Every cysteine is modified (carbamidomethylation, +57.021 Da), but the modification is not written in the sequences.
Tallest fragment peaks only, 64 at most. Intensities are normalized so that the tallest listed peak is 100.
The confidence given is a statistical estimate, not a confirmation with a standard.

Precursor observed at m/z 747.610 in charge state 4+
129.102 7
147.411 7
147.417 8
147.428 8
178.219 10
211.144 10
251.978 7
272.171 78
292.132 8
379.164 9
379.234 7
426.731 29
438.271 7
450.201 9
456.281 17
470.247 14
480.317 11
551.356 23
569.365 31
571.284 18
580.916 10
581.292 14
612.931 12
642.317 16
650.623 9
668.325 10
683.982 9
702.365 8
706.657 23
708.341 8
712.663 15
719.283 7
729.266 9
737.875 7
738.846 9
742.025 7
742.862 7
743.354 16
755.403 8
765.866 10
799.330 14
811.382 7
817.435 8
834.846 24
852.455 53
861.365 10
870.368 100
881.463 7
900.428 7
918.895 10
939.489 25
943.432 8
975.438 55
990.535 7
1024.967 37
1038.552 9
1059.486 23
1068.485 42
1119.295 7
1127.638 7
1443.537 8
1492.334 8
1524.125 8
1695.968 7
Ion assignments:
211.144	int(PI)
272.171	y2
426.731	y8(2+)
470.247	y9(2+)
571.284	y5
581.292	int(PLASPD)
612.931	b18(3+)
642.317	y6
650.623	b19(3+)
712.663	b21(3+)
743.354	precursor-NH3(4+)
755.403	y7
799.330	b15(2+)
834.846	b16(2+)
852.455	y8
861.365	b17-H2O(2+)
870.368	b17(2+)
918.895	b18(2+)
939.489	y9
975.438	b19(2+)
1024.967	b20(2+)
1038.552	y10
1059.486	b21-H2O(2+)
1068.485	b21(2+)
Proposed peptide: TPDGASRSSHEPMEDAAPIVSPLASPDPR (prob. 90%)
Chemical formula: C125H199N37O46S
Intensity explained: 63%
Residues whose order the peaks leave open: T1-D15, S25-D27, P28-R29

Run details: Dissociation method: HCD. No biological sample was used; the peptides were synthesised.